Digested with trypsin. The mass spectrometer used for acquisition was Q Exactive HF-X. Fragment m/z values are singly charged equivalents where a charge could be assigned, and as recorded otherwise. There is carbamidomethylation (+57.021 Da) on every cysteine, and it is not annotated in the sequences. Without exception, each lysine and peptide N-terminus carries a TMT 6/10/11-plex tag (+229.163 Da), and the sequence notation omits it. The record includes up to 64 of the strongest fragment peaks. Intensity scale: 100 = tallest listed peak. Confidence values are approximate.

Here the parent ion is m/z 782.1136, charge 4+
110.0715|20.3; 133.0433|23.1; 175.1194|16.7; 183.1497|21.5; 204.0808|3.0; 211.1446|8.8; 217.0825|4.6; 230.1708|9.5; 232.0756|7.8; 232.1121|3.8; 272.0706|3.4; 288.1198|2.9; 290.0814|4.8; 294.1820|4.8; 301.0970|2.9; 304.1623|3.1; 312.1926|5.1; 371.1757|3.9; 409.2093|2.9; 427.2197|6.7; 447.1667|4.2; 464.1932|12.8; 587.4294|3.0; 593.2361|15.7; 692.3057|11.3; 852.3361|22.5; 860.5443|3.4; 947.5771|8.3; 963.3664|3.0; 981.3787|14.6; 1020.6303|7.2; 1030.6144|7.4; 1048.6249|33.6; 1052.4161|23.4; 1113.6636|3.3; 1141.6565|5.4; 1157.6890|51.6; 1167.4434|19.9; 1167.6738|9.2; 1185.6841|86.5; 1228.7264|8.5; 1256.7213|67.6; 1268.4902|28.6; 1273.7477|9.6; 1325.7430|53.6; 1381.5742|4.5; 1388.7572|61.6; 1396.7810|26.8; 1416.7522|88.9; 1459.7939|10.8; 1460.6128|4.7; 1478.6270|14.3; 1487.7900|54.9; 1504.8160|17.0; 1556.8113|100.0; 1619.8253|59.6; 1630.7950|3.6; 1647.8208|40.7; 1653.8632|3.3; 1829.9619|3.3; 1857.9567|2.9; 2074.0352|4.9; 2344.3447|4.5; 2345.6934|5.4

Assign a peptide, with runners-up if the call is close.
KCLSTHACACPLTDAECVECER (firm)

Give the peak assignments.
immonium H	110.0715
immonium C(cam)	133.0433
y1	175.1194
internal PL-CO	183.1497
internal AC-CO	204.0808
internal PL	211.1446
internal TD	217.0825
whole tag	230.1708
internal AC	232.0756
internal EC-H2O	272.0706
y4-H2O^2	288.1198
internal EC	290.0814
internal PLT-H2O	294.1820
y2	304.1623
internal PLT	312.1926
internal CPL	371.1757
internal PLTD	427.2197
y3-NH3	447.1667
y3	464.1932
b1	587.4294
y4	593.2361
y5	692.3057
y6	852.3361
b3	860.5443
b4	947.5771
y7-H2O	963.3664
y7	981.3787
a5	1020.6303
b5-H2O	1030.6144
b5	1048.6249
y8	1052.4161
a6	1157.6890
y9	1167.4434
b6-H2O	1167.6738
b6	1185.6841
a7	1228.7264
b7	1256.7213
y10	1268.4902
y11	1381.5742
a8	1388.7572
b8	1416.7522
a9	1459.7939
y12-H2O	1460.6128
y12	1478.6270
b9	1487.7900
a10	1619.8253
b10-NH3	1630.7950
b10	1647.8208
a12	1829.9619
b12	1857.9567
b14	2074.0352

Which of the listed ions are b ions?
b1, b3, b4, b5, b6, b7, b8, b9, b10, b12 and b14.

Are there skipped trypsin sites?
The count is 1, after K1.

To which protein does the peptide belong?
Zinc finger protein 330 (ZNF330, Q9Y3S2), residues 113 to 134.

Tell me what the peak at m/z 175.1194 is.
The annotation at m/z 175.1194 is y1, which stands for the last residue (R), charge 1+.